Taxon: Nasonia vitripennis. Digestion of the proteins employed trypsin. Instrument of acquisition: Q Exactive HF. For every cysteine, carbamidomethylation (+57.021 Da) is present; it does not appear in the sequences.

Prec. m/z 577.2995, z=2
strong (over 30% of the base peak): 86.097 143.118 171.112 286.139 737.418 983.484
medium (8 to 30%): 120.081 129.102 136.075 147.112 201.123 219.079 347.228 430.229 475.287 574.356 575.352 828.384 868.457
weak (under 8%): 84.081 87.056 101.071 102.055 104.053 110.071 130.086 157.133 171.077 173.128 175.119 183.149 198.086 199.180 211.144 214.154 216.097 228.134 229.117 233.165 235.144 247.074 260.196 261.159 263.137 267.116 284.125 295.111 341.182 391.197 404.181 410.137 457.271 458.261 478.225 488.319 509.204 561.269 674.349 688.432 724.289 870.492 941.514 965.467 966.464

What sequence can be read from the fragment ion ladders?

The precursor's neutral mass is 1152.584 Da, given m/z 577.2995 and charge 2+.

Beginning at water plus a proton (19.018), read the y ions from the C-terminus:
y1 147.112: +128.094 = K
y2 260.196: +113.084 = L/I
y3 347.228: +87.032 = S
y4 475.287: +128.059 = Q
y5 574.356: +99.069 = V
y6 737.418: +163.062 = Y
y7 868.457: +131.039 = M
y8 983.484: +115.027 = D
Delta (MH+ - last y): 170.11 = possibly A + V, or G + L/I (order not shown)

The b series goes from the N-terminus, and its starting value is a proton (1.007):
b2 171.112: +170.105 = possibly A + V, or G + L/I (order not shown)
b3 286.139: +115.027 = D

That gives [gap 170.105]DMYVQSLK; these steps do not settle the rest. Any L could be I.

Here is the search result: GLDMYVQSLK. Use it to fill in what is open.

GL weighs 170.106, for the gap of 170.105.
The peptide's calculated mass is 1152.585 Da.

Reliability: confident
Fragment matches:
84.081: imm(K-NH3)
86.097: imm(L/I)
101.071: imm(Q)
104.053: imm(M)
129.102: y1-H2O
130.086: y1-NH3
136.075: imm(Y)
143.118: a2
147.112: y1
171.112: b2
173.128: internal SL-CO
198.086: internal QS-H2O
201.123: internal SL
216.097: internal QS
219.079: internal DM-CO
228.134: internal VQ
229.117: internal LD
235.144: internal YV-CO
247.074: internal DM
260.196: y2
263.137: internal YV
267.116: internal MY-CO
286.139: b3
295.111: internal MY
347.228: y3
391.197: internal YVQ
410.137: internal DMY
457.271: y4-H2O
458.261: y4-NH3
475.287: y4
478.225: internal YVQS
509.204: internal DMYV
574.356: y5
737.418: y6
868.457: y7
965.467: y8-H2O
966.464: y8-NH3
983.484: y8
Likely co-fragmented peptide: ALRDEGADLLIMPGEK, 3+, precursor 576.64. Ions: y4 430.229, y5 561.269, y6 674.349, b8 828.384